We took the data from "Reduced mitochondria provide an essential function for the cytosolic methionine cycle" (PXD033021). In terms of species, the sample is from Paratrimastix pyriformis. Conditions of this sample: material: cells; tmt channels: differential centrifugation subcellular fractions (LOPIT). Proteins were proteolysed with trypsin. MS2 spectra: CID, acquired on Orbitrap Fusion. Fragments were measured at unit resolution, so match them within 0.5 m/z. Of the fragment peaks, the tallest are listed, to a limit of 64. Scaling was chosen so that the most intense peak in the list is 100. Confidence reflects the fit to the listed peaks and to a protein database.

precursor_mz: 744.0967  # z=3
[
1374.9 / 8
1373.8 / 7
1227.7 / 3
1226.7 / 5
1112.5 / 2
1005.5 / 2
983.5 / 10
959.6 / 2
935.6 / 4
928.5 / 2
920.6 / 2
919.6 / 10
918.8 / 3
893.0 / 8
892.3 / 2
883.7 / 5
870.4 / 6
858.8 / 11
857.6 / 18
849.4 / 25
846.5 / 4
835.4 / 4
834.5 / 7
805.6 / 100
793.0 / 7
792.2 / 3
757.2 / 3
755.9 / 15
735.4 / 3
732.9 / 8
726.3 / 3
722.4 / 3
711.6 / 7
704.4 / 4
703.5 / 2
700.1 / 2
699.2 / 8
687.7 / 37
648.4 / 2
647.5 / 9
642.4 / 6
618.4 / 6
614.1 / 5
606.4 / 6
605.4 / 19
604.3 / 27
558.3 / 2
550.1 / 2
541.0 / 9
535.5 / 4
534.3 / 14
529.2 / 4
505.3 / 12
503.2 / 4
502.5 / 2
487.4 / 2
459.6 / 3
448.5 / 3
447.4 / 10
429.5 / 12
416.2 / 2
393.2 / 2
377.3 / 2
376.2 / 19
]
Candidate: [+229.1629]-C[+57.0215]FALITYQFPILSAK[+229.1629] [99%]
Mods: a TMT 6/10/11-plex tag on the N-terminus, carbamidomethylation on C1 and a TMT 6/10/11-plex tag on K15
Chemical formula: C101[13C]8H170N20[15N]2O25S
Precursor error: +2.0 ppm
Matched intensity: 40%
Backbone bonds with an ion: 9 of 14
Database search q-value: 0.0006
Protein: Profilin (PAPYR_8254, A0ABQ8UGI4)
Species: Paratrimastix pyriformis
Annotation:
376.2	y1
447.4	y2
534.3	y3
647.5	y4
857.6	y6
429.5	y6^2
755.9	y11^2
834.5	b5
935.6	b6
1226.7	b8
1373.8	b9
687.7	b9^2
849.4	b12^2
893.0	b13^2
703.5	b4-H2O
541.0	b7-H2O^2
377.3	y1 iso1
448.5	y2 iso1
535.5	y3 iso1
835.4	b5 iso1
1227.7	b8 iso1